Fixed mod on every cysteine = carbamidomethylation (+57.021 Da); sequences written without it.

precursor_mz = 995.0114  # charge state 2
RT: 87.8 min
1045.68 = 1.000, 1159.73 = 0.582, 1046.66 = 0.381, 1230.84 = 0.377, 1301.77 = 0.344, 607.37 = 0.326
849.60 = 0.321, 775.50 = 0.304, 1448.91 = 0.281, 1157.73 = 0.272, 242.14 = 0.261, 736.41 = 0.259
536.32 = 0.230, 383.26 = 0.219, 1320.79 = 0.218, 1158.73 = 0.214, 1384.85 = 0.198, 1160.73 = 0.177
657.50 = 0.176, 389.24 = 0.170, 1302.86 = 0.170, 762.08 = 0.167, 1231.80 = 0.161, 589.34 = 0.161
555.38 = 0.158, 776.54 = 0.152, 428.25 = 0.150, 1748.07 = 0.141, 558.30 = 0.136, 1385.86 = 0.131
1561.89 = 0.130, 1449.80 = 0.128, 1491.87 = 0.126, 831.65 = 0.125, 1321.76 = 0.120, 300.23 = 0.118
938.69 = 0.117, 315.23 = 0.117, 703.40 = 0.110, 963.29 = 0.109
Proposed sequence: IQN(deam)AIM(ox)AANPVLEAFGNAK (prob. 95%)
Elemental formula: C87H141N23O28S; Explained intensity: 66%; Cleavages seen: 13 of 18; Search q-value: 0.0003; Precursor neutral mass: 1988.008 Da
Fragment matches:
- y4, 389.24
- y5, 536.32
- y6, 607.37
- y7, 736.41
- y8, 849.60
- y10, 1045.68
- y11, 1159.73
- y12, 1230.84
- y13, 1301.77
- y14, 1448.91
- y15, 1561.89
- y17, 1748.07
- y18^2, 938.69
- b2, 242.14
- b4, 428.25
- y3-NH3, 315.23
- y6-H2O, 589.34
- y10 M+1, 1046.66
- y11 M+1, 1160.73
- y12 M+1, 1231.80
- y13 M+1, 1302.86
- y14 M+1, 1449.80

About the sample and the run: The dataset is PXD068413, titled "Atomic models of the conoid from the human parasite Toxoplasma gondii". The sample is from Toxoplasma gondii. The peptides result from digestion with trypsin. Run on Orbitrap Eclipse. Fragment tolerance: 0.5 m/z.